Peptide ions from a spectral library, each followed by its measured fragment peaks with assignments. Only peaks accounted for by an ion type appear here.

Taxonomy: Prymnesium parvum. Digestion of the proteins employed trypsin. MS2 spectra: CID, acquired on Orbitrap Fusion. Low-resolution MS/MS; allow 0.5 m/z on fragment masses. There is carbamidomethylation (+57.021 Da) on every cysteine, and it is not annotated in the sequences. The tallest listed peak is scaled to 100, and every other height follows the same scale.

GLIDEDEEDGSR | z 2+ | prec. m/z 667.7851
284.15 13 b3+
319.13 15 y3+
399.26 16 b4+
434.19 15 y4+
510.27 9 b5-H2O+
528.26 11 b5+
563.12 9 y5+
582.67 47 y10++
643.41 9 b6+
658.79 39 precursor-H2O++
692.36 23 y6+
754.28 7 b7-H2O+
807.31 35 y7+
901.46 8 b8+
936.32 28 y8+
1016.40 9 b9+
1051.44 100 y9+
1164.40 11 y10+
P(correct): 99%

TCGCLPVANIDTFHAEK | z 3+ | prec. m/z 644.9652
262.18 24 b2+
424.15 9 y7++
430.24 6 b8++
484.31 7 y4+
537.74 7 y9++
573.31 9 y10++
592.19 12 b5+
631.27 9 y5+
671.38 21 y12++ or b6-H2O+
727.88 12 y13++
732.39 8 y6+
788.34 10 b7+
836.45 100 y15++
847.46 27 y7+
960.42 6 y8+
973.43 10 b9+
1074.55 19 y9+
P(correct): 99%